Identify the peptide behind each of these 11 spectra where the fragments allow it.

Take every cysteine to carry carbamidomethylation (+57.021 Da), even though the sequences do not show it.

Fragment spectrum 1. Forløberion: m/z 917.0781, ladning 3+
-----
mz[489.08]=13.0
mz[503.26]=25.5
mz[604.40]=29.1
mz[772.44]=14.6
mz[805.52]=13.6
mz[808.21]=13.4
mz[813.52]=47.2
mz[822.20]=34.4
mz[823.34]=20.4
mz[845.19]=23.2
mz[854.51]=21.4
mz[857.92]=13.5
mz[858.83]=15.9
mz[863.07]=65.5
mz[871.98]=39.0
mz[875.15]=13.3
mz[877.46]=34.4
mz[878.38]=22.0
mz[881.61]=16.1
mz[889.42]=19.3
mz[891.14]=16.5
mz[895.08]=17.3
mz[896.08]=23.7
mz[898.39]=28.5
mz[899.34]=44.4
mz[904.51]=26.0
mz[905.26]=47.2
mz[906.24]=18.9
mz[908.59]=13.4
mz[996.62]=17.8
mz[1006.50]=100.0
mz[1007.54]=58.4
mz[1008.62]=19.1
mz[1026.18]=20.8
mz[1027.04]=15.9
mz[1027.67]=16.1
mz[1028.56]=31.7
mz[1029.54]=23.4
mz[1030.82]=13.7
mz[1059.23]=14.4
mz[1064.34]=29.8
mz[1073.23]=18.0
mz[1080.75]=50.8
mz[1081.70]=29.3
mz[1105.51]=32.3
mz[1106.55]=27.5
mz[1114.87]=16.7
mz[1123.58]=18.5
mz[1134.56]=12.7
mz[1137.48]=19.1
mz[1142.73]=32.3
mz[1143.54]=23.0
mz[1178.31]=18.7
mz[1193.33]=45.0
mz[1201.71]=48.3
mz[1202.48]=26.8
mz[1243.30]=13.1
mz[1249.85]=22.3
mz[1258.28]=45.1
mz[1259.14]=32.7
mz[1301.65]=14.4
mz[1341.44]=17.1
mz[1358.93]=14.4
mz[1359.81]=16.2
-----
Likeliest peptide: YTEAGMSDHDAYSNTVECITGVISK with an M+1 precursor [0.90]
Chemical formula: C115H178N30O44S2
Labelled peaks:
mz,ion
503.26,y5
604.40,y6
822.20,b15²⁺
871.98,b16²⁺
877.46,y8
878.38,y8 iso1
1006.50,y9
1007.54,y9 iso1
1073.23,b19²⁺
1105.51,y10
1106.55,y10 iso1
1123.58,b20²⁺
1142.73,y21²⁺
1178.31,y22²⁺ or b11
1201.71,b22²⁺
1258.28,b23²⁺
1301.65,b24²⁺
1341.44,b12

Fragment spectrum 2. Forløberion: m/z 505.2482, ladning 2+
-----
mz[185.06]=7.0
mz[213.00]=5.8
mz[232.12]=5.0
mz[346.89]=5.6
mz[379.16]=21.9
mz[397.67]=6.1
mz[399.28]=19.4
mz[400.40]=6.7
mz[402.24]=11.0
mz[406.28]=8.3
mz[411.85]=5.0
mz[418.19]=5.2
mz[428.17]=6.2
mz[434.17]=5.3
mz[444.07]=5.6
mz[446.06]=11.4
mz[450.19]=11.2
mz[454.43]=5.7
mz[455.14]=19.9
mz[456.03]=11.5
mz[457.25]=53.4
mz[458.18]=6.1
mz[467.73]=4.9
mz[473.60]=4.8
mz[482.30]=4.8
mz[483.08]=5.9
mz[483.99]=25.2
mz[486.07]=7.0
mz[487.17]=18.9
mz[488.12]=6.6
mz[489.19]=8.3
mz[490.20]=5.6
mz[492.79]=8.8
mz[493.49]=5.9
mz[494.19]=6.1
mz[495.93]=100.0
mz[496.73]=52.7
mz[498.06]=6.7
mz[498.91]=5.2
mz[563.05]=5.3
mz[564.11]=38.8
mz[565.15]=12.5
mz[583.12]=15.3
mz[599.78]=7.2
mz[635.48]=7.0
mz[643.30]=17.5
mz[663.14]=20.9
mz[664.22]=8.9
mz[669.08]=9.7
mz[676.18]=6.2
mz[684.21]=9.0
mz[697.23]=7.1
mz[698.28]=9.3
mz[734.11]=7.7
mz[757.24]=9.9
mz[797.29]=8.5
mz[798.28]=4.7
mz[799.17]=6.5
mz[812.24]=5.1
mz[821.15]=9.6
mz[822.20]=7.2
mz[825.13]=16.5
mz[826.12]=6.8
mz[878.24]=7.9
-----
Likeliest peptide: MGSAVNAFGR [0.99]
Chemical formula: C42H68N14O13S | Specificity: one end was not made by the enzyme
Labelled peaks:
mz,ion
232.12,y2
346.89,b4
379.16,y3
402.24,y8-H2O²⁺
428.17,b5-H2O
446.06,b5
450.19,y4
495.93,parent-H2O²⁺
564.11,y5
565.15,y5 iso1
663.14,y6
664.22,y6 iso1
734.11,y7
821.15,y8
878.24,y9

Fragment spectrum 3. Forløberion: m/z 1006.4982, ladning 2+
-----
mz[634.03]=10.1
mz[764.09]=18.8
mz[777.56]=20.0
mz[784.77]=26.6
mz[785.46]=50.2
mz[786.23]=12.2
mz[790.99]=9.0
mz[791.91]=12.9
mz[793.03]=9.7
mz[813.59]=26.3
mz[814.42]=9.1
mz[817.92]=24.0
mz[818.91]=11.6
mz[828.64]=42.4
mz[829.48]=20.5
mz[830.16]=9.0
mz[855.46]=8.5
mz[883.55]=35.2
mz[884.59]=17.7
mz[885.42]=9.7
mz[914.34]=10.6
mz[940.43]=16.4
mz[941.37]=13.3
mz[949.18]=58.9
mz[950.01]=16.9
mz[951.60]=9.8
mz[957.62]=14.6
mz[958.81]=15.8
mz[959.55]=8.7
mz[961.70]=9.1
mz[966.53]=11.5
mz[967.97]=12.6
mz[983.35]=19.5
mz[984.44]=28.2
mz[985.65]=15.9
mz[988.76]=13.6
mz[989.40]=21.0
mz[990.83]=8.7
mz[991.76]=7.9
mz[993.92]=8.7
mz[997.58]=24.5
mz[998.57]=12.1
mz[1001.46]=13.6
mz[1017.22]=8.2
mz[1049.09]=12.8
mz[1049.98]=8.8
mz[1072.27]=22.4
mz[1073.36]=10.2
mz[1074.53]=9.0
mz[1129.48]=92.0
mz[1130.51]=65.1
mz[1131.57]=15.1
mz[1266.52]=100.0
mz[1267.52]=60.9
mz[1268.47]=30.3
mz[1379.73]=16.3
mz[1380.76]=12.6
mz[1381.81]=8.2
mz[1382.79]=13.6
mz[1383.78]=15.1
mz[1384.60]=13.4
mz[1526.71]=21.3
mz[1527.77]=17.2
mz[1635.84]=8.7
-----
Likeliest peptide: N(+0.98)GTIVFLHGAPTQSYSYR [0.85]
Chemical formula: C91H134N24O28
Labelled peaks:
mz,ion
813.59,y14²⁺
855.46,a8
883.55,b8
884.59,b8 iso1
940.43,b9
949.18,y17²⁺
984.44,y8-NH3
997.58,parent-H2O²⁺
1001.46,y8
1129.48,y10
1130.51,y10 iso1
1266.52,y11
1267.52,y11 iso1
1379.73,y12
1380.76,y12 iso1
1526.71,y13
1527.77,y13 iso1

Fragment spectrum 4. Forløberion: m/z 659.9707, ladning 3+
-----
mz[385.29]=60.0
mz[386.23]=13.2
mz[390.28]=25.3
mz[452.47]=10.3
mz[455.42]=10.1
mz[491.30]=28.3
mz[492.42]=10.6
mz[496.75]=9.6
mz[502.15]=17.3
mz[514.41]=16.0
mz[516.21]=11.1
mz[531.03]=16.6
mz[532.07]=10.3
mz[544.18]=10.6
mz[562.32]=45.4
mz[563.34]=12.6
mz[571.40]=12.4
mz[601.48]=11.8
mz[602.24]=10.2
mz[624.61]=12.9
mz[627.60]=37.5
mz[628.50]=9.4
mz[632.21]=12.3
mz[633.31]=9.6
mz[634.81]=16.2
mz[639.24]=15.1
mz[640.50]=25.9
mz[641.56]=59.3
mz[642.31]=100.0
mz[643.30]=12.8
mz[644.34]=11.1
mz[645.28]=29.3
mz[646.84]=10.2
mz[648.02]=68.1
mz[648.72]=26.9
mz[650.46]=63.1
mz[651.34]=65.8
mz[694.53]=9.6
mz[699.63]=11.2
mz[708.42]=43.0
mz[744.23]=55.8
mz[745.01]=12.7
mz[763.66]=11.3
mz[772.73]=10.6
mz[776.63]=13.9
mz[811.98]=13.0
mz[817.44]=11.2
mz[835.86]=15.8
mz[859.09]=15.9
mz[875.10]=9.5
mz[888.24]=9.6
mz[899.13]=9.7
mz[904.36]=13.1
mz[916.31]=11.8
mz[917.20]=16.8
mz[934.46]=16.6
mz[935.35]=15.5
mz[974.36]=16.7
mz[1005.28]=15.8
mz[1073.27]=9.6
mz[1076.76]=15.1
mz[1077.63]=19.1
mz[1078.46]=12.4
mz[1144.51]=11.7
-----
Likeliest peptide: VHEYDDASGVQDVATTNR with an M+1 precursor [0.90]
Chemical formula: C81H125N25O33
Labelled peaks:
mz,ion
390.28,y3
491.30,y4
492.42,y4 iso1
531.03,y10²⁺
562.32,y5
563.34,y5 iso1
708.42,b13²⁺
744.23,b14²⁺
904.36,y8
974.36,b9

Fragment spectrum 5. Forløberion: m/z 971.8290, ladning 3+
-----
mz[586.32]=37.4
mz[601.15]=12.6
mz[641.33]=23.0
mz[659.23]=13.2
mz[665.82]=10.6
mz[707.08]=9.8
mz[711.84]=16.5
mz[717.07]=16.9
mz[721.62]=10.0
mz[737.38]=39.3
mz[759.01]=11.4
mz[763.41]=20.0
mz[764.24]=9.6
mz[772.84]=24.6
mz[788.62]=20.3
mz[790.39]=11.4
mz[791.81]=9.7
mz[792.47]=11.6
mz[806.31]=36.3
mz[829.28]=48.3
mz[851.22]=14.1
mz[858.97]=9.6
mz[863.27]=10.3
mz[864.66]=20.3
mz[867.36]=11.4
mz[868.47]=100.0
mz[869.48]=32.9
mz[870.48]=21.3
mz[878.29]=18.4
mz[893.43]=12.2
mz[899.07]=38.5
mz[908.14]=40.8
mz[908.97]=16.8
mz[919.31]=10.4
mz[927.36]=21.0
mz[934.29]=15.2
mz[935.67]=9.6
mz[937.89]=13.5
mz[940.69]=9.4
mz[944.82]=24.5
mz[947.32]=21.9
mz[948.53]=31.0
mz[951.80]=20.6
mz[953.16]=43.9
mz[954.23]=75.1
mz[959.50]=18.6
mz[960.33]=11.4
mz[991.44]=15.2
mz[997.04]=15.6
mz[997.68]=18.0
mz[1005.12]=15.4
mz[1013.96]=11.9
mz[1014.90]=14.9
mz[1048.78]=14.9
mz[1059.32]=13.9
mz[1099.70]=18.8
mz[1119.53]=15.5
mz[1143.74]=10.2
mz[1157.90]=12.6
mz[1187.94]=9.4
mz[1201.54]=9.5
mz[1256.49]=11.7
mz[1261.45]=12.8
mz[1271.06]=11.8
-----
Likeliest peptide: DPAGAYGALSNAIQTILASTEPGQPISNR with an M+1 precursor [0.85]
Chemical formula: C125H202N36O44
Labelled peaks:
mz,ion
586.32,y5
792.47,y15²⁺
829.28,b17²⁺
864.66,b18²⁺
868.47,y8
869.48,y8 iso1
899.07,b19-H2O²⁺
908.14,b19²⁺
948.53,y18²⁺
997.68,y9
1201.54,b13
1256.49,y12

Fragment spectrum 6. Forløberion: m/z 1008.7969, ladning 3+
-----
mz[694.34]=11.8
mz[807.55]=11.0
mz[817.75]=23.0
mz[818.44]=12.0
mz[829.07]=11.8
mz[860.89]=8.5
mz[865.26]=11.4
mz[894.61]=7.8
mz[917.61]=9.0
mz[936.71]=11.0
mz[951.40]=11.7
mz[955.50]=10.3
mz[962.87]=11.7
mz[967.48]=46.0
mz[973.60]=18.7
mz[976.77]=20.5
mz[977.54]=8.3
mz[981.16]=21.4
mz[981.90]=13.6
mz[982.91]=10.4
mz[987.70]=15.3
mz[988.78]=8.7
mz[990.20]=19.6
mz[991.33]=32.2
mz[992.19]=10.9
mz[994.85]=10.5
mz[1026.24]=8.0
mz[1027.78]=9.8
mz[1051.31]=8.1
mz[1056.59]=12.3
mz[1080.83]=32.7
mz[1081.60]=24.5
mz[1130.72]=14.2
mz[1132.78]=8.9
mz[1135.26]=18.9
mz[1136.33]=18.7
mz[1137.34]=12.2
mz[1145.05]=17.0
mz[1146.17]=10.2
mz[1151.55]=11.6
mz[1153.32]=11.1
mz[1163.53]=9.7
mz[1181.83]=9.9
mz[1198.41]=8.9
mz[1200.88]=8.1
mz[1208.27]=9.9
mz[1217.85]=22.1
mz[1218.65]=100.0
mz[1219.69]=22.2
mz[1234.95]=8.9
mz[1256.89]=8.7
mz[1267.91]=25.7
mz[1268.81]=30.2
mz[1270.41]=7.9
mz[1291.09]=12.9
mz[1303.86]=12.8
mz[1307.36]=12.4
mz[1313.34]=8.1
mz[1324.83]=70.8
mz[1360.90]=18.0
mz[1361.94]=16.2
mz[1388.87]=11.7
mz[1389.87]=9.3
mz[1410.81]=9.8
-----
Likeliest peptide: unassigned

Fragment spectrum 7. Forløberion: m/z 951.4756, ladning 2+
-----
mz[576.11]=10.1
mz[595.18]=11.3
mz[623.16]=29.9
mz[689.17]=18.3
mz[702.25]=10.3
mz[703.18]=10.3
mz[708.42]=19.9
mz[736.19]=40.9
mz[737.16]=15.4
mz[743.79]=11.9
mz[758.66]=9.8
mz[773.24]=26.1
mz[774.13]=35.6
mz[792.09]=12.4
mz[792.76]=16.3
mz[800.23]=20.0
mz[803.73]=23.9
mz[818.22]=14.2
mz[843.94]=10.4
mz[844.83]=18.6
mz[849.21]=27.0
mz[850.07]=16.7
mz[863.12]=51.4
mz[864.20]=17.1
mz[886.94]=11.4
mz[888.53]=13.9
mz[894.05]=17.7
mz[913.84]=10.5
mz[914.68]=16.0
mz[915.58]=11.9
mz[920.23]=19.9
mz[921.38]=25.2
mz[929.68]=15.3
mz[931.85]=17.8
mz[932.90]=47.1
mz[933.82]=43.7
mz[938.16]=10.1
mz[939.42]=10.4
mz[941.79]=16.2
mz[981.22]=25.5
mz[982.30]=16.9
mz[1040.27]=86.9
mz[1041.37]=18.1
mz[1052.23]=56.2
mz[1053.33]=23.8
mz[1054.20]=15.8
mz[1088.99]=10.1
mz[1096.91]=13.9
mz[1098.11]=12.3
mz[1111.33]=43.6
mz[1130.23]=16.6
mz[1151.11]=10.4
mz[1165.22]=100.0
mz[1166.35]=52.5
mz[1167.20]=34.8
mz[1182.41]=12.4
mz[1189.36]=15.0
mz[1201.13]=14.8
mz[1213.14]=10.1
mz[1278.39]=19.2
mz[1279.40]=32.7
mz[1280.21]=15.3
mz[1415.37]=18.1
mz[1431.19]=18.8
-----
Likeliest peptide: DVAEAHILAYEIGEASGR with an M+1 precursor [0.99]
Chemical formula: C82H129N23O29
Labelled peaks:
mz,ion
576.11,y6
623.16,b6
689.17,y7
736.19,b7
737.16,b7 iso1
743.79,y14²⁺
818.22,y8
843.94,y16²⁺
849.21,b8
850.07,b8 iso1
920.23,b9
941.79,parent-H2O²⁺
981.22,y9
982.30,y9 iso1
1052.23,y10
1053.33,y10 iso1
1165.22,y11
1166.35,y11 iso1
1278.39,y12
1415.37,y13

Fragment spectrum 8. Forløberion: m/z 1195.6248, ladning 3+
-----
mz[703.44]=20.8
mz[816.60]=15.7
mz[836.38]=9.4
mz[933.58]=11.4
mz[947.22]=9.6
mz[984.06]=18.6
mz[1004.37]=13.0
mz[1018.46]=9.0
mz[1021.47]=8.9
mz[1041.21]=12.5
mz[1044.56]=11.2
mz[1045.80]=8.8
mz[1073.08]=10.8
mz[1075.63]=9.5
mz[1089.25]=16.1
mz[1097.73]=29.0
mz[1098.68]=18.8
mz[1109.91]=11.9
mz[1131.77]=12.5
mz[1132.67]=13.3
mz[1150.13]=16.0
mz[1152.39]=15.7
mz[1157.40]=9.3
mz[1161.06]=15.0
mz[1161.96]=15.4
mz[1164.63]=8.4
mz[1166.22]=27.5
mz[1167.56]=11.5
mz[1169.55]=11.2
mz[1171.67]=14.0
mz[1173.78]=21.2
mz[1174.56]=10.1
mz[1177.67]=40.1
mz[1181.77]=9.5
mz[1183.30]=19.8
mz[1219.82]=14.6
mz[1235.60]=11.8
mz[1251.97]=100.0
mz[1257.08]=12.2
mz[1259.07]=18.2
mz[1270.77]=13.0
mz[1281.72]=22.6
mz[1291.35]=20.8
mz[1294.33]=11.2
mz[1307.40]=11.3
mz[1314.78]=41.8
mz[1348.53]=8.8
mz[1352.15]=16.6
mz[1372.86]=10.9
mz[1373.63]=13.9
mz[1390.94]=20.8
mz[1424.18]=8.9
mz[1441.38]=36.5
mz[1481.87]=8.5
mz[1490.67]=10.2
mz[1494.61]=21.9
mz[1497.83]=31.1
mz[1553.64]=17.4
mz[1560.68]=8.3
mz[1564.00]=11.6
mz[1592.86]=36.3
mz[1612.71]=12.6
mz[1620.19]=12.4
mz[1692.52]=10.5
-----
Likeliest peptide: VVTDIVDGHKPTADEFLENLSTASEVLLQTSVR with an M+1 precursor [0.90]
Chemical formula: C156H255N41O55
Labelled peaks:
mz,ion
703.44,y6
816.60,y7
984.06,b18²⁺
1004.37,y18²⁺
1041.21,b19²⁺
1044.56,y9
1097.73,b20²⁺
1131.77,y10
1161.96,y21²⁺
1251.97,y23-H2O²⁺
1270.77,b24²⁺
1372.86,y13-H2O
1390.94,y13
1441.38,b27²⁺
1497.83,b28²⁺
1612.71,b30²⁺

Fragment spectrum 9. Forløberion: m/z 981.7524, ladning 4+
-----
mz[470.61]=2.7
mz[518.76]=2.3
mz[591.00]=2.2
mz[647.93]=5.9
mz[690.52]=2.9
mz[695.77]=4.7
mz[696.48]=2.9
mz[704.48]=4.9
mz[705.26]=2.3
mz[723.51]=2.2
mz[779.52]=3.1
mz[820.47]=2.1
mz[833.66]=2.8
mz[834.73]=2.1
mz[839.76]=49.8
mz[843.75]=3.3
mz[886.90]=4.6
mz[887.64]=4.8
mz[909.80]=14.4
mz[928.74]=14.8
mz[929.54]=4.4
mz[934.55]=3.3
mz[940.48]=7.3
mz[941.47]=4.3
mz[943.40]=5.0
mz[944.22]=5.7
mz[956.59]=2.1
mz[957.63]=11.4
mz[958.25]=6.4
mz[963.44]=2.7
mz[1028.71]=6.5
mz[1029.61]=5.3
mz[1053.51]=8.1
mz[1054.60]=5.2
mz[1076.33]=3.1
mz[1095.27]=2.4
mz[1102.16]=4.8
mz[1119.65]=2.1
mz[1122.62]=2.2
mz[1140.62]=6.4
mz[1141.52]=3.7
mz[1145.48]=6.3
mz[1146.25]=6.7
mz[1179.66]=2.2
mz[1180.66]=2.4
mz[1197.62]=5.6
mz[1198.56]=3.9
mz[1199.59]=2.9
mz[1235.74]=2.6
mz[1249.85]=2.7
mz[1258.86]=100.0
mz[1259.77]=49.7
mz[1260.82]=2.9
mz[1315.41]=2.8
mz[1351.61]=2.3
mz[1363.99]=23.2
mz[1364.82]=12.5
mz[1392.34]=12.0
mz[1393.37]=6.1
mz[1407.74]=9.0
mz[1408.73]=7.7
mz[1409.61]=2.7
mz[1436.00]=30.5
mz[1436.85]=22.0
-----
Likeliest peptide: NLHLYGNQISGPIPESFGLLSQLYNADLGHNQISGR with an M+1 precursor [0.90]
Chemical formula: C174H268N50O54
Labelled peaks:
mz,ion
839.76,y23³⁺
886.90,y16²⁺
909.80,y25³⁺
928.74,y26³⁺
940.48,b8
941.47,b8 iso1
957.63,y27³⁺
1028.71,y19²⁺
1053.51,b9
1054.60,b9 iso1
1102.16,y20²⁺
1119.65,b21²⁺
1122.62,b10-H2O
1140.62,b10
1141.52,b10 iso1
1179.66,b11-H2O
1197.62,b11
1198.56,b11 iso1
1258.86,y23²⁺
1363.99,y25²⁺
1392.34,y26²⁺
1407.74,b13
1408.73,b13 iso1
1436.00,y27²⁺

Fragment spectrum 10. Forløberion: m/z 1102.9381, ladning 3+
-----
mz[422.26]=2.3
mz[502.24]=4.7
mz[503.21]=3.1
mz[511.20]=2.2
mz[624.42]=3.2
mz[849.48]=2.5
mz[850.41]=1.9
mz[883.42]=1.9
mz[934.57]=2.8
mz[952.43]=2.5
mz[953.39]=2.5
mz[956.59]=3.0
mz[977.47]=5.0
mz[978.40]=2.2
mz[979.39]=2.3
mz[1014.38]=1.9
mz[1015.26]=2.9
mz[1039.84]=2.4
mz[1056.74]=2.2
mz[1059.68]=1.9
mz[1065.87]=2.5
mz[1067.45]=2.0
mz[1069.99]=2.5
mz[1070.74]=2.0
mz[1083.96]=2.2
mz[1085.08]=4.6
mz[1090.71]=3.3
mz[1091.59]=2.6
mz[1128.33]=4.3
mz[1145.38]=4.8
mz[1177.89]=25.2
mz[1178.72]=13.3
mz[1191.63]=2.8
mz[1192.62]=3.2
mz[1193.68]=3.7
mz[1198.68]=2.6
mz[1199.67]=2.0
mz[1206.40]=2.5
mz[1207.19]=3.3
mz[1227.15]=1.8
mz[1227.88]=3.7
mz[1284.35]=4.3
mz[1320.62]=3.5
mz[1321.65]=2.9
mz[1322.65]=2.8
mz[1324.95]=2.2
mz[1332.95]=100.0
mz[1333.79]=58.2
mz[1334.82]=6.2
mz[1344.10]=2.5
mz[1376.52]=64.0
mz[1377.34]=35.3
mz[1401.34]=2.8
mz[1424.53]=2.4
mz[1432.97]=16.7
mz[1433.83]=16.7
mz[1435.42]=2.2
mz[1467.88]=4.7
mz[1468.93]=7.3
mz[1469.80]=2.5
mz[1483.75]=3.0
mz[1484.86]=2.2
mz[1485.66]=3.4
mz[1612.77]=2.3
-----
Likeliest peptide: VASIALSPNVPGQIFVGLMVNPPKPGDISYPK with an M+1 precursor [0.90]
Chemical formula: C153H245N37O42S
Labelled peaks:
mz,ion
624.42,b7-H2O
934.57,b10-H2O
952.43,b10
1177.89,y22²⁺
1198.68,y11
1199.67,y11 iso1
1332.95,y25²⁺
1376.52,y26²⁺
1432.97,y27²⁺

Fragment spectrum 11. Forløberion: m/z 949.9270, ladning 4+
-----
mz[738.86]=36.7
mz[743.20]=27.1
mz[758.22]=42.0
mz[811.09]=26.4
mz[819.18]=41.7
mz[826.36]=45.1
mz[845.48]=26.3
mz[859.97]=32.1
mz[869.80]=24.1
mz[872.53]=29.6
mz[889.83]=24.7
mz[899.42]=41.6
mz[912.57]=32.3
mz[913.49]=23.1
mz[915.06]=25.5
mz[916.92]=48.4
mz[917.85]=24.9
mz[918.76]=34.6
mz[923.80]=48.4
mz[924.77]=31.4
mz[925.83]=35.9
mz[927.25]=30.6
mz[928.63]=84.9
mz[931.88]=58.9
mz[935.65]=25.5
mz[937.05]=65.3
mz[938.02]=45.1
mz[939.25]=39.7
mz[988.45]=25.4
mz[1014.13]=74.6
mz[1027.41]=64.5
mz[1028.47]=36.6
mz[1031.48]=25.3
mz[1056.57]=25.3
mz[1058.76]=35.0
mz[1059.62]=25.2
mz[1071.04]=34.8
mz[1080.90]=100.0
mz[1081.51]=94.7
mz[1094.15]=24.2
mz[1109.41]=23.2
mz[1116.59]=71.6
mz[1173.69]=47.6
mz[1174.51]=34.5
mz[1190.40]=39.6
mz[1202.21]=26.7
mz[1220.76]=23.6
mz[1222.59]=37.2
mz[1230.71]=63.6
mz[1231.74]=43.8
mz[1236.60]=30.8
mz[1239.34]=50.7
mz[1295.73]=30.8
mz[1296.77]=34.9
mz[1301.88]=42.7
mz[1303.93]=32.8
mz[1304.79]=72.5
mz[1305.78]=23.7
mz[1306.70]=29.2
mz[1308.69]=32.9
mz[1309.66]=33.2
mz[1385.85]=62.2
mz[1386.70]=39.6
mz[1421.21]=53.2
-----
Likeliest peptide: HGYNN(+0.98)GNPTAYFNNAGQAWNHDFFWESIKPGGGK [0.60]; or HGYNNGN(+0.98)PTAYFNNAGQAWNHDFFWESIKPGGGK [0.15]; or HGYN(+0.98)NGNPTAYFNNAGQAWNHDFFWESIKPGGGK [0.10]
The peaks do not settle the modification site.
Labelled peaks for the leading candidate:
mz,ion
743.20,y8
758.22,b7
869.80,y23³⁺
872.53,y9
988.45,y17²⁺
1027.41,b10
1028.47,b10 iso1
1080.90,y19²⁺
1109.41,y30³⁺
1116.59,y20²⁺
1173.69,y21²⁺
1190.40,b11
1220.76,y33³⁺
1230.71,y22²⁺
1296.77,b23²⁺
1303.93,y23²⁺
1385.85,y24²⁺
1421.21,y25²⁺

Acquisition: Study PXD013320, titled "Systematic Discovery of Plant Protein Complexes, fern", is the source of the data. Taxon: Ceratopteris richardii. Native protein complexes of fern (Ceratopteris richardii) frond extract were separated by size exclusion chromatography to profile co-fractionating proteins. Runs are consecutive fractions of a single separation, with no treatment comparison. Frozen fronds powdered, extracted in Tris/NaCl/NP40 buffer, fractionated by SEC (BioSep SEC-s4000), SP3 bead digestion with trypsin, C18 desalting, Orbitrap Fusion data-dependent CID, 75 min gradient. The digestion used trypsin. Analysis was carried out on Orbitrap Fusion. Expect fragment mass errors of up to 0.5 m/z.